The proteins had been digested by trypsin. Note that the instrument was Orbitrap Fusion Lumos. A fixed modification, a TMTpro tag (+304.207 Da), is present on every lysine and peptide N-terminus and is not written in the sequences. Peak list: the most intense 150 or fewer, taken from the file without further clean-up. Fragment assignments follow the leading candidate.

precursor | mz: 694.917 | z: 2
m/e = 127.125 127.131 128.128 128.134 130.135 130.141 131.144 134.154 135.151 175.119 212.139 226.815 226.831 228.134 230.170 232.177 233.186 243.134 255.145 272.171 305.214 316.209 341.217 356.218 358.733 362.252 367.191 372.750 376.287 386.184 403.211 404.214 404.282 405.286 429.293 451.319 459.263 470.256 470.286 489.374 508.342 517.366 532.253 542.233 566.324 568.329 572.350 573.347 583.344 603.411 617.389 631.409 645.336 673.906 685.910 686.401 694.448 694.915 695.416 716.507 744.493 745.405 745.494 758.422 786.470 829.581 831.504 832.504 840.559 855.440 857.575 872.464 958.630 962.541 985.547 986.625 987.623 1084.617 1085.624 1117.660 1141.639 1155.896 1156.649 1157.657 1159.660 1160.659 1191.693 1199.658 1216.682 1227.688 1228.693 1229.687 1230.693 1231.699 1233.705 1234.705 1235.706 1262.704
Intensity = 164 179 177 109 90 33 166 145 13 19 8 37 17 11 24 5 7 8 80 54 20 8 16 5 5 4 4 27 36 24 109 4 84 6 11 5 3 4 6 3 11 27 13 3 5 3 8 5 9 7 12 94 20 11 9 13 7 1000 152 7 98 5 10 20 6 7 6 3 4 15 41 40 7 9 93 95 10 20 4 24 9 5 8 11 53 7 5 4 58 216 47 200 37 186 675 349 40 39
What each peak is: y1 (175.119), y2 (272.171), y3 (403.211), y4 (532.253), y5 (645.336), y6 (758.422), y7 (872.464), y8 (985.547), b1 (404.282), b2 (517.366), b3 (631.409), b4 (744.493), b5 (857.575), b6 (986.625), b7 (1117.660), y2-NH3 (255.145), y3-NH3 (386.184), y7-NH3 (855.440), a1 (376.287), a2 (489.374), a3 (603.411), a5 (829.581), a6 (958.630), precursor-H2O++ (685.910), precursor-NH3++ (686.401), precursor++ (694.915), internal LNL (341.217), internal LLE (356.218), cleaved tag (305.214), reporter (127.125), reporter (127.131), reporter (128.128), reporter (128.134), reporter (130.135), reporter (130.141), reporter (131.144), reporter (134.154), reporter (135.151), y3 M+1 (404.214), b1 M+1 (405.286), precursor++ M+1 (695.416), b4 M+1 (745.494), b6 M+1 (987.623)
Shortlist:
1. VLNLLEMPR - 99%
Molecular formula: C56[13C]7H110N14[15N]2O16S
Calculated monoisotopic mass: 1387.8182 Da
Share of listed intensity explained: 59%
Stretches of unproven order: none